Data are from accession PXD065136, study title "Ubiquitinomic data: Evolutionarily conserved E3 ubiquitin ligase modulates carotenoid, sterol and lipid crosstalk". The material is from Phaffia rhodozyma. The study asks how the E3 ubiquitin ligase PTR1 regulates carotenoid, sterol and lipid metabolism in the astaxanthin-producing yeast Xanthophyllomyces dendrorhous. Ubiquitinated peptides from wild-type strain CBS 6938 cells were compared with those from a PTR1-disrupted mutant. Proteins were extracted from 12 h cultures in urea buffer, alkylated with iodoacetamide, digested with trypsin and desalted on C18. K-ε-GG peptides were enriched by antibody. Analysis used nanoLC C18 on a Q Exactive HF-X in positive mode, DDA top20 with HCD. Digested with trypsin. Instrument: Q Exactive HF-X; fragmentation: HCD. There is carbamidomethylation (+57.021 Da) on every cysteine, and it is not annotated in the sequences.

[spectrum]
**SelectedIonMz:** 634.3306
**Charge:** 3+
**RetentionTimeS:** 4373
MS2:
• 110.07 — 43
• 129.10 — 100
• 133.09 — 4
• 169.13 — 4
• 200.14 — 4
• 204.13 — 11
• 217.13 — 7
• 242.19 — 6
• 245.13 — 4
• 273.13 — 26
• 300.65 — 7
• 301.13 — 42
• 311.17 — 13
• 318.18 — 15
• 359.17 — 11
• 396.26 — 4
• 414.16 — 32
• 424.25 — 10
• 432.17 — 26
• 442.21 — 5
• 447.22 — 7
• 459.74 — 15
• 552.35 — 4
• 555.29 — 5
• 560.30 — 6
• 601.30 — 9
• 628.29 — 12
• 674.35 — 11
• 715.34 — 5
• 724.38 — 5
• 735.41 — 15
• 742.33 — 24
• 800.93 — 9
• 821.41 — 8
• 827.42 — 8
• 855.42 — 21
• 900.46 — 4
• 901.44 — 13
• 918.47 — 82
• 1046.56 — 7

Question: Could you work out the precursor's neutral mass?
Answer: The neutral mass is 1899.970 Da, from (m/z − 1.00728) × 3.

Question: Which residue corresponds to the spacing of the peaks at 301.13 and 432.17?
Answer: With a residue mass of 131.04, methionine (M) matches the gap of 131.04.

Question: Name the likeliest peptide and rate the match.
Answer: HYMPVNLKPFNLENGK
Confidence in the match: 0.99

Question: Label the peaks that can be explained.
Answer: Imm-H (110.07), y(1)-18 (129.10), y(2) (204.13), internal-PF-28 (217.13), internal-LK (242.19), internal-PF (245.13), a(2) (273.13), b(2) (301.13), internal-PVN (311.17), y(3) (318.18), internal-PFN (359.17), b(3)-18 (414.16), internal-PVNL (424.25), b(3) (432.17), internal-MPVN (442.21), y(4) (447.22), y(8)^2+ (459.74), internal-PVNLK (552.35), y(5) (560.30), internal-PFNLE (601.30), b(5) (628.29), y(6) (674.35), internal-PFNLEN (715.34), y(13)^2+ (735.41), b(6) (742.33), y(14)^2+ (800.93), y(7) (821.41), a(7) (827.42), b(7) (855.42), y(8)-18 (900.46), y(8)-17 (901.44), y(8) (918.47), y(9) (1046.56)